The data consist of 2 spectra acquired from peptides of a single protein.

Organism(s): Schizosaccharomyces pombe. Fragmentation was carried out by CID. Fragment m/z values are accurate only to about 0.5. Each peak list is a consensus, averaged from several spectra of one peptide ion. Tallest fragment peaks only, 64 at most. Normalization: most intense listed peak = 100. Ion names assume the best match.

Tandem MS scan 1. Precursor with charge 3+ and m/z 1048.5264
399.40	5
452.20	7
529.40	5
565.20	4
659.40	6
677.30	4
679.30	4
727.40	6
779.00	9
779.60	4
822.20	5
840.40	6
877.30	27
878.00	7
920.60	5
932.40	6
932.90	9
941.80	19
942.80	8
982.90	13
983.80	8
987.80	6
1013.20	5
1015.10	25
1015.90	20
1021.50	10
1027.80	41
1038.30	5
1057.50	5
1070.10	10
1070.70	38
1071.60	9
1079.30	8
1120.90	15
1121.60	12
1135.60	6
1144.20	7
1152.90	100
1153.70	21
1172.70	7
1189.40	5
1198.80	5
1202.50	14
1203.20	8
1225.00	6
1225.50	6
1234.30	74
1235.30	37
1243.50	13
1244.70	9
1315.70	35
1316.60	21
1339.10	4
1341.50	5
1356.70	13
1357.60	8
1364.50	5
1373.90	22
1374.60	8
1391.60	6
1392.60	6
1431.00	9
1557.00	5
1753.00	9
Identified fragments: 399.40 [b4+], 452.20 [y4+], 529.40 [y9++], 565.20 [y5+], 659.40 [b6-H2O+], 677.30 [b6+], 779.00 [y14++], 822.20 [b7-H2O+], 840.40 [b7+], 877.30 [y16++], 920.60 [y8+], 932.90 [y17-H2O++ or y17-NH3++], 941.80 [y17++ or b16-H2O++], 1015.10 [y18++], 1057.50 [y9+], 1070.10 [y19-H2O++], 1079.30 [y19++], 1152.90 [y20++], 1172.70 [y10+], 1234.30 [y21++], 1243.50 [y11+], 1244.70 [y11+ iso1], 1315.70 [y22++], 1356.70 [y12+], 1357.60 [y12+ iso1], 1374.60 [b11-NH3+], 1391.60 [b11+], 1392.60 [b11+ iso1], 1431.00 [y24++], 1557.00 [y14+], 1753.00 [y16+]
Call: LGLDDYYFQM(ox)EPVSIIADHIEIIYAAK, secure

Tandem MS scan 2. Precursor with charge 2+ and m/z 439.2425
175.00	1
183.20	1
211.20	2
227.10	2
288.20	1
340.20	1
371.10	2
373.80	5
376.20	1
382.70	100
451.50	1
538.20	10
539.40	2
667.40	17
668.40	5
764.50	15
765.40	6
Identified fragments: 183.20 [a2+], 211.20 [b2+], 288.20 [y2+], 340.20 [b3+], 373.80 [y6-H2O++], 382.70 [y6++], 538.20 [y4+], 667.40 [y5+], 668.40 [y5+ iso1], 764.50 [y6+], 765.40 [y6+ iso1]
Call: IPESYLR, secure

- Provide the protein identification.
  Probable NAD-specific glutamate dehydrogenase (gdh2, Q9USN5).

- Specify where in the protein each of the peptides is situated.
  LGLDDYYFQMEPVSIIADHIEIIYAAK (135-161), IPESYLR (1062-1068).

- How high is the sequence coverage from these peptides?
  Residue count: 34 covered of 1106 total (3%).